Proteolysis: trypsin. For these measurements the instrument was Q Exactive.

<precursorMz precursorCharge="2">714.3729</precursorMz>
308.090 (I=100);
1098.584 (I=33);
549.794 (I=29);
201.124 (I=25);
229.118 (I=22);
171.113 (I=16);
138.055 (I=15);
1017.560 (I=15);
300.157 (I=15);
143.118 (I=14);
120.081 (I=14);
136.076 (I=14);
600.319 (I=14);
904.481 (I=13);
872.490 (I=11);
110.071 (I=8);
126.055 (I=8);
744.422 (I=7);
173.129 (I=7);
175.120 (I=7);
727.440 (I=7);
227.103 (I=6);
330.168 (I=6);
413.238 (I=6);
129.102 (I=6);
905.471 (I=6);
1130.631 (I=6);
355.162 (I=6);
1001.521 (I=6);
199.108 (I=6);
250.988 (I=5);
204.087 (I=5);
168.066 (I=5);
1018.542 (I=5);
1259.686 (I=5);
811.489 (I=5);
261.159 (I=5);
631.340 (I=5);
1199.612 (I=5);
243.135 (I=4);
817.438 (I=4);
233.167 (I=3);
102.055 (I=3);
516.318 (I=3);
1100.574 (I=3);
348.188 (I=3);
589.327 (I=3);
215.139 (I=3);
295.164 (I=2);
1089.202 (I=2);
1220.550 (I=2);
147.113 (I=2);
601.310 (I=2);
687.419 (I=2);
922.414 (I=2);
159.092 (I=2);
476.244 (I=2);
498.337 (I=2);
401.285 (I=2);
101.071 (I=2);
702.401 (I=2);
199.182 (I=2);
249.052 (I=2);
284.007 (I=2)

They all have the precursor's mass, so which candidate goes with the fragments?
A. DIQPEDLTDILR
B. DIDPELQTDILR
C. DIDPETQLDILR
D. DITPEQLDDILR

D
How many b and y ions match? 6 for A, 6 for B, 6 for C and 13 for D.

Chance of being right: 0.99
Peak annotations: 175.12 y1+; 401.29 y3+; 516.32 y4+; 631.34 y5+; 744.42 y6+; 872.49 y7+; 1001.52 y8+; 1098.58 y9+; 549.79 y9++; 1199.61 y10+; 600.32 y10++; 229.12 b2+; 330.17 b3+; 201.12 a2+; 355.16 internal-PEQ; 101.07 imm. Q; 102.06 imm. E